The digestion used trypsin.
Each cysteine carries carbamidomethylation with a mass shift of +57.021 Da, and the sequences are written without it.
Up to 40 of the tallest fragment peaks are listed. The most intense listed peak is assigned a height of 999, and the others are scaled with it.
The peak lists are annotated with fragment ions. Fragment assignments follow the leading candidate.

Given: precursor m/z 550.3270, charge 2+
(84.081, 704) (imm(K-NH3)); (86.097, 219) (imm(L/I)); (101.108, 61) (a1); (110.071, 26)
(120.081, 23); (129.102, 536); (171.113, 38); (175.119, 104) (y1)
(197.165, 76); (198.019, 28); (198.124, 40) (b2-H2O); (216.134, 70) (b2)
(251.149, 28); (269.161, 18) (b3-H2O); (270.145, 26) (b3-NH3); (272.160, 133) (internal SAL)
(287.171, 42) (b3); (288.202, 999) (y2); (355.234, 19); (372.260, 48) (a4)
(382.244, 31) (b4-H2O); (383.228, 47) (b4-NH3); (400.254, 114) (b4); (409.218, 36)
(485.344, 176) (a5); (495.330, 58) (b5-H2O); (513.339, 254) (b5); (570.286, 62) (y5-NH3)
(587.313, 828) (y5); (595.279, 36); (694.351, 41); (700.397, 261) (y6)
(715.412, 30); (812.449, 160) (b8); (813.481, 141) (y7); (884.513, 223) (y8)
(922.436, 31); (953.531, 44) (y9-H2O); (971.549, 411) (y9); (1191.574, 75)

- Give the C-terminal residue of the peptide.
  Arginine (R).

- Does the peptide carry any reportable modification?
  The answer is no.

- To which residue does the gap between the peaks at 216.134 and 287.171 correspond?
  Between the peaks lies a gap of 71.037, matching alanine (A), for which the residue mass is 71.037.

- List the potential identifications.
  1) KSALIPSDIR (prob. 99%)

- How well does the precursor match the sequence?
  Referenced to the computed m/z of 550.3271, the error is -0.2 ppm.

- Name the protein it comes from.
  Protein transport protein SEC24 (SMACR_03493, A0A8S8ZGI0), residues 756 to 765.

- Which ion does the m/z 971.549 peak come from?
  The peak at m/z 971.549 belongs to y9, i.e. the last 9 residues (SALIPSDIR), charge 1+.